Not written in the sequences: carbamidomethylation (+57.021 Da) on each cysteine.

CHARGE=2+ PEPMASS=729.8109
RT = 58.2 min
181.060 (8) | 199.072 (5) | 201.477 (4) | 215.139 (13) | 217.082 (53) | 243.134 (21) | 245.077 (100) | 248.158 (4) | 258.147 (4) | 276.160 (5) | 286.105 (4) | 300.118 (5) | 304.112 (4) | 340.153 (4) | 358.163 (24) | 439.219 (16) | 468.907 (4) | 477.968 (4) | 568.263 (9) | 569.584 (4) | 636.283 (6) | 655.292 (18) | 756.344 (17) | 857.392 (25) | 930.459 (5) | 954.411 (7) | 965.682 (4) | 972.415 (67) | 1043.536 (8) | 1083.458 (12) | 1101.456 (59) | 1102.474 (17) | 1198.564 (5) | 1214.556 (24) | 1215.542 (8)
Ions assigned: int EL-CO 215.139, a2+ 217.082, int EL 243.134, b2+ 245.077, y2-H2O+ 258.147, y2+ 276.160, b3-H2O+ 340.153, b3+ 358.163, y3+ 439.219, y4+ 568.263, y5+ 655.292, y6+ 756.344, y7+ 857.392, y8-H2O+ 954.411, y8+ 972.415, y9-H2O+ 1083.458, y9+ 1101.456, y10+ 1214.556
Match: DELEDTTSEYEK 99%
Calculated monoisotopic mass: 1457.6046 Da; Precursor mass error: +1.8 ppm; Explained intensity: 83%; Backbone bonds with an ion: 9 of 11

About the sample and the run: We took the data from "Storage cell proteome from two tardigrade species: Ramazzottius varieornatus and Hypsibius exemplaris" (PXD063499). The study's record names Ramazzottius varieornatus and Hypsibius exemplaris. Sample details: material: storage cells; treatment: starved 48 h. Proteins were proteolysed with trypsin. Instrument and fragmentation method: Orbitrap Exploris 480, HCD.